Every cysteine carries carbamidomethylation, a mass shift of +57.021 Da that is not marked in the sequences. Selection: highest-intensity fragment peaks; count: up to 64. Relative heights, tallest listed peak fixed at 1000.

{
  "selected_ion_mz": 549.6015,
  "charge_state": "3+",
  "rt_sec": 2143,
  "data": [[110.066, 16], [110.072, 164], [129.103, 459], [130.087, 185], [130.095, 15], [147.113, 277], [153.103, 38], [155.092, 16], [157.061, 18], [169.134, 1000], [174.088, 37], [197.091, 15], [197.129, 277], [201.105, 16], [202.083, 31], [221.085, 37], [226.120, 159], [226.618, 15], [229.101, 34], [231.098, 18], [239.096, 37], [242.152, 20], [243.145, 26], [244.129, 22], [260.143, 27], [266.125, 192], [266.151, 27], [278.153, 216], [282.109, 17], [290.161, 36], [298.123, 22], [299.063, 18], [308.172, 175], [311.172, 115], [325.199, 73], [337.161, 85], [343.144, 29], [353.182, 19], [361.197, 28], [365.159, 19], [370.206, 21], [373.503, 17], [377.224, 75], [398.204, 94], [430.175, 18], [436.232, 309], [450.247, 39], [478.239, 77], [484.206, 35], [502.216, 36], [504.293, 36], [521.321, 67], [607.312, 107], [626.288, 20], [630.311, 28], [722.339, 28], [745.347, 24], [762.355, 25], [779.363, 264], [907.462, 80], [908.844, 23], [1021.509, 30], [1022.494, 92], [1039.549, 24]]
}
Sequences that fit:
1. PVNSPMNKGDTEVMK: very strong, 99%
Modifications: none; Molecular formula: C68H115N19O24S2; Calculated monoisotopic mass: 1645.7804 Da; Explained intensity: 62%; From protein: Chromogranin-A (CHGA, P10645); Position in protein: 20-34; Measured neutral mass: 1645.783 Da; Order taken from the database: P1-V2, P5-M6, T11-E12
Assigned peaks:
129.10 y1-H2O
130.09 y1-NH3
147.11 y1
169.13 a2
174.09 NS-CO internal
197.13 b2
201.11 PM-CO internal
202.08 NS internal
229.10 PM internal
231.10 TE internal
243.15 NK internal
260.14 y2-H2O
278.15 y2
311.17 b3
343.14 PMN internal
370.21 a4
377.22 y3
398.20 b4
430.18 NSPM internal
607.31 y5
722.34 y6
779.36 y7
907.46 y8
1021.51 y9

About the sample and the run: Derived from Homo sapiens. Precursors were fragmented using HCD.